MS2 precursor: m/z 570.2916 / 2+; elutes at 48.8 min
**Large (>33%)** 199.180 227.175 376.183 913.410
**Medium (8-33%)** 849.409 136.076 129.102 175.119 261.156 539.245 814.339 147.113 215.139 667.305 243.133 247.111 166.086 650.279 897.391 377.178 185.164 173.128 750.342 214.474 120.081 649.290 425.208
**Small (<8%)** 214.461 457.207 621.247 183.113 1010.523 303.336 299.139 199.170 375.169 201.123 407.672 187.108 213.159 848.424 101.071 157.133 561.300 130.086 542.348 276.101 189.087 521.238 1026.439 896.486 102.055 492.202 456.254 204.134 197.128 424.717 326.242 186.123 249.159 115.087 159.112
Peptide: LIVM(+15.99)QYN(+0.98)GGK, probability 99%
Modified residues: oxidation on M4 and deamidation on N7 | Chemical formula: C50H82N12O16S | Calculated mass: 1138.5692 Da | Mass error: -0.5 ppm | Bonds covered: 8 of 9 | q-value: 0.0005
Peak labels: y1 (147.113) | y2 (204.134) | y3 (261.156) | y4 (376.183) | y5 (539.245) | y6 (667.305) | y7 (814.339) | y7^2 (407.672) | y8 (913.410) | y8^2 (457.207) | b2 (227.175) | b3 (326.242) | y1-H2O (129.102) | y1-NH3 (130.086) | y2-H2O (186.123) | y2-NH3 (187.108) | y6-NH3 (650.279) | y7-CH4SO (750.342) | y8-CH4SO (849.409) | y8-CH4SO^2 (425.208) | a2 (199.180) | internal IV-CO (185.164) | internal IV (213.159) | internal VM(+15.99) (247.111) | internal M(+15.99)Q (276.101) | internal VM(+15.99)Q (375.169) | Imm-Q (101.071) | Imm-Y (136.076)

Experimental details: Proteins were proteolysed with trypsin. Acquired on Q Exactive HF.